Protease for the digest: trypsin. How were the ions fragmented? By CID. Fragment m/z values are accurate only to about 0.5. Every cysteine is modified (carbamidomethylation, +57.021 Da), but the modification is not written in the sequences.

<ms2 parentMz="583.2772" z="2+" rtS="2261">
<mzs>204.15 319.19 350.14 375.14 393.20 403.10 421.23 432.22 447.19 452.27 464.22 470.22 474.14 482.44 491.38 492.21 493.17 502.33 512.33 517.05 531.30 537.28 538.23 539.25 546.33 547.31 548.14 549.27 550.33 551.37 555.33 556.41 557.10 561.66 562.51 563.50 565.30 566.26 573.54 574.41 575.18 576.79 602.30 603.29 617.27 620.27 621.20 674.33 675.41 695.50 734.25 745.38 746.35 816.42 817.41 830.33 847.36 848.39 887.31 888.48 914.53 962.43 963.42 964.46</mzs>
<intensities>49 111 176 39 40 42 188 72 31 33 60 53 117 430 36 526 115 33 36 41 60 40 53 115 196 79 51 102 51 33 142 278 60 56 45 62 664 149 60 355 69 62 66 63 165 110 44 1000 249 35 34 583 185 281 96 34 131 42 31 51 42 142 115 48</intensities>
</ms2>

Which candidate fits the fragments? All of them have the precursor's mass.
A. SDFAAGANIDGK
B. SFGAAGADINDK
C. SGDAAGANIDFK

A, which is SDFAAGANIDGK.

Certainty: almost certain
Identified fragments: y_2 204.15, y_3 319.19, y_4 432.22, y_5 546.33, y_6 617.27, y_7 674.33, y_8 745.38, y_9 816.42, y_10 2+ 482.44, b_3 350.14, b_4 421.23, b_5 492.21, b_6 549.27, b_7 620.27, b_8 734.25, b_9 847.36, b_10 962.43, b_4-H2O 403.10, b_5-H2O 474.14, b_7-H2O 602.30, b_9-NH3 830.33, a_4 393.20, a_5 464.22, precursor-H2O 2+ 574.41, b_5 13C 493.17, y_5 13C 547.31, b_7 13C 621.20, y_7 13C 675.41, y_8 13C 746.35, y_9 13C 817.41, b_9 13C 848.39